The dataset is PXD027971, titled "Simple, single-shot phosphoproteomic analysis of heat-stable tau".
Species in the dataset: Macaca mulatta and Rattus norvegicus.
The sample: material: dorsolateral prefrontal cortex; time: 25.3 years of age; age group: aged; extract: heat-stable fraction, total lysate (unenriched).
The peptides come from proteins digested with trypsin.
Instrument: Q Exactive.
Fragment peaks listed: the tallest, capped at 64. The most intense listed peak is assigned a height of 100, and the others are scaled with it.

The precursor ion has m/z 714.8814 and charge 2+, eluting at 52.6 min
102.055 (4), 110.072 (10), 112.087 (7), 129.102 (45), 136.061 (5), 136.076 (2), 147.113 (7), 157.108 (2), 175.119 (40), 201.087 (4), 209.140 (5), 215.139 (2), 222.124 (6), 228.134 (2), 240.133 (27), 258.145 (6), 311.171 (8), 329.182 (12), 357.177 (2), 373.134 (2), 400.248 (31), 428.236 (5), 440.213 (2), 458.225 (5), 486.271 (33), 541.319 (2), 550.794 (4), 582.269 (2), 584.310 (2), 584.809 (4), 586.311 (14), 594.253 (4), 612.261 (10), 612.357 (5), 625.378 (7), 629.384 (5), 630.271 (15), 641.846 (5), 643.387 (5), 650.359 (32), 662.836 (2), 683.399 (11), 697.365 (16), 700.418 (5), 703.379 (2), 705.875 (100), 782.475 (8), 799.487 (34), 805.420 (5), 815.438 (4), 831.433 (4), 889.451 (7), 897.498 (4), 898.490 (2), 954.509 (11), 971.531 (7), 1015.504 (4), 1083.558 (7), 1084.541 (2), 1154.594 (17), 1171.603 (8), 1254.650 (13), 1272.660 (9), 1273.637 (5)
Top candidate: EKAEGDVAALNRR (99%)
Modifications: none
Elemental formula: C58H101N21O21
Calculated mass: 1427.7481 Da
Bond coverage: 8 of 12
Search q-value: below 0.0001
Precursor neutral mass: 1427.748 Da
Order not shown by the fragments: G5-D6, A9-R12
Fragment ions: 102.06 (a1+), 112.09 (R-NH3 immonium), 157.11 (y1-H2O+), 175.12 (y1+), 201.09 (int AE), 228.13 (int LN), 240.13 (b2-H2O+), 258.15 (b2+), 311.17 (b3-H2O+), 329.18 (b3+), 357.18 (int DVAA), 373.13 (int AEGD), 400.25 (y7++), 428.24 (y3-NH3+), 440.21 (b4-H2O+), 458.23 (b4+), 486.27 (y9++), 541.32 (y4-NH3+), 550.79 (y10++), 586.31 (y11++), 612.26 (b6-H2O+), 612.36 (y5-NH3+), 629.38 (y5+), 630.27 (b6+), 641.85 (y12-NH3++), 650.36 (y12++), 683.40 (y6-NH3+), 700.42 (y6+), 705.88 (precursor-H2O++), 799.49 (y7+), 897.50 (y8-NH3+), 954.51 (y9-NH3+), 971.53 (y9+), 1083.56 (y10-NH3+), 1154.59 (y11-NH3+), 1254.65 (b12+)